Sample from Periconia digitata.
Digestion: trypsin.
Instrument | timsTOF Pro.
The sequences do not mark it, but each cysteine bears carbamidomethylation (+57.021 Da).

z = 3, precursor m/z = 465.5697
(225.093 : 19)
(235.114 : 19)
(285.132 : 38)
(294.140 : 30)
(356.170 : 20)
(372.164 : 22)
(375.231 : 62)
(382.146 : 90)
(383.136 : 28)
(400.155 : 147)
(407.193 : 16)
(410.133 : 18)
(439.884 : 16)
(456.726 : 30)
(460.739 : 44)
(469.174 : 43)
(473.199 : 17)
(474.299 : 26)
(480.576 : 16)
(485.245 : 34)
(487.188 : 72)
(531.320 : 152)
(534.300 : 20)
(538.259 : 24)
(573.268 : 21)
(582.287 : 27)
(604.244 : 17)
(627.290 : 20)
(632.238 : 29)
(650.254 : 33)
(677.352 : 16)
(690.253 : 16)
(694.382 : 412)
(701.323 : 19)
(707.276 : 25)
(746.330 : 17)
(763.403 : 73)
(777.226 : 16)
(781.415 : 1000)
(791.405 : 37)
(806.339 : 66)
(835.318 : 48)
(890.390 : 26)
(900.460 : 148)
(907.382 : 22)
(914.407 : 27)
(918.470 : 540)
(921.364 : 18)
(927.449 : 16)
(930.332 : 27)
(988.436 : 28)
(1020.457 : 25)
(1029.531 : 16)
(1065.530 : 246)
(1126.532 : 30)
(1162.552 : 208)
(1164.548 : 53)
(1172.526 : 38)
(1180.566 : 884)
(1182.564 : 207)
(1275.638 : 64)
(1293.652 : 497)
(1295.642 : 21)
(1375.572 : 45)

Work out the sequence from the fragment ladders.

The precursor has m/z 465.5697 and charge 3+, which gives a neutral mass of 1393.687 Da.

The y ladder begins at 19.018 (water plus a proton) and is read from the C-terminus:
y? 375.231: +356.213 = a gap that this step does not resolve
y? 474.299: +99.068 = V
y? 531.320: +57.021 = G
y? 694.382: +163.062 = Y
y? 781.415: +87.033 = S
y? 918.470: +137.055 = H
y? 1065.530: +147.060 = F
y? 1180.566: +115.036 = D
y? 1293.652: +113.086 = L/I
How far from the last y ion to MH+? 101.04 = T

b-ion ladder, read starting at the N-terminus, from a single proton (1.007):
b? 701.323: +700.316 = a gap that this step does not resolve
b? 1020.457: +319.134 = a gap that this step does not resolve
Subtracting water and the last b ion from MH+: 356.23 = a gap that this step does not resolve

Sequence with mass gaps: TLDFHSYGV{356.213}. Each L may be isoleucine.

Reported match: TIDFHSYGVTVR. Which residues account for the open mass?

356.213: TVR, 356.217 by calculation
Its calculated mass is 1393.699 Da, and the precursor gives 1393.687.

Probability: 0.99
Assignments: 285.132 -> FH internal | 372.164 -> FHS internal | 375.231 -> y3 | 400.155 -> DFH internal | 474.299 -> y4 | 487.188 -> DFHS internal | 531.320 -> y5 | 677.352 -> y6-NH3 | 694.382 -> y6 | 701.323 -> b6 | 763.403 -> y7-H2O | 781.415 -> y7 | 900.460 -> y8-H2O | 918.470 -> y8 | 1020.457 -> b9 | 1065.530 -> y9 | 1162.552 -> y10-H2O | 1180.566 -> y10 | 1275.638 -> y11-H2O | 1293.652 -> y11